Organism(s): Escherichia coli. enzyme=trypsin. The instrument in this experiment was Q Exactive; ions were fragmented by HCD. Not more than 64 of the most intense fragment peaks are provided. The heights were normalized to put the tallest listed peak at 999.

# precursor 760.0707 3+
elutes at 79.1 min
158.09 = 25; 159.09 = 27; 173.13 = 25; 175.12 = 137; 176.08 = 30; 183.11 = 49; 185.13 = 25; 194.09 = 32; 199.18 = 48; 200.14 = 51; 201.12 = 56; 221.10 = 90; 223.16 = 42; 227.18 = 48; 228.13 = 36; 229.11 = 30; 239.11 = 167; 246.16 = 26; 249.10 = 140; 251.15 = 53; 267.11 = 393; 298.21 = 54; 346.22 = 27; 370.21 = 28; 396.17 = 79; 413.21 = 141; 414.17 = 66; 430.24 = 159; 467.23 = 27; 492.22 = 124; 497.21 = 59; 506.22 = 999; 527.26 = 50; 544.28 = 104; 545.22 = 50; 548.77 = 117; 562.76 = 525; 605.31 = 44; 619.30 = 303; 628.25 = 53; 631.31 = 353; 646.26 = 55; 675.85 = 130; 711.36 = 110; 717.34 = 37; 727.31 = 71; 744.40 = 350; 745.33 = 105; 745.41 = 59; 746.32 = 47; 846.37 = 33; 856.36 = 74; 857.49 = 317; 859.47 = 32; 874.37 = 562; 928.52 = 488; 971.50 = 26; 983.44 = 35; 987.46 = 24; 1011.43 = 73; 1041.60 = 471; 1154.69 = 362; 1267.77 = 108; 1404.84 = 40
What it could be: {"HEFMTVEHLLLALLSNPSAR": 0.99}
Chemical formula: C102H164N28O29S
Explained intensity: 89%
Bond coverage: 17 of 19
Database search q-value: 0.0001
From protein: ATP-dependent Clp protease ATP-binding subunit ClpA (clpA, P0ABI1)
Position in protein: 22-41
Protein's organism: Escherichia coli
Measured neutral mass: 2277.190 Da
Residues the ladder does not order: H1-E2, P17-S18
Explained peaks:
158.09	y_1-NH3
173.13	TV-CO internal
175.12	y_1
183.11	TV-H2O internal
185.13	LA internal
199.18	LL-CO internal
201.12	TV internal
223.16	HL-CO internal
227.18	LL internal
239.11	a_2
246.16	y_2
249.10	b_2-H2O
251.15	HL internal
267.11	b_2
298.21	LLA internal
396.17	b_3-H2O
413.21	y_4-NH3
414.17	b_3
430.24	y_4
467.23	TVEH internal
497.21	b_8-H2O^2+
506.22	b_8^2+
527.26	y_5-NH3
544.28	y_5
545.22	b_4
562.76	b_9^2+
619.30	b_10^2+
628.25	b_5-H2O
631.31	y_6
646.26	b_5
675.85	b_11^2+
711.36	b_12^2+
717.34	a_6
744.40	y_7
745.33	b_6
856.36	b_7-H2O
857.49	y_8
874.37	b_7
928.52	y_9
983.44	a_8
1011.43	b_8
1041.60	y_10
1154.69	y_11
1267.77	y_12
1404.84	y_13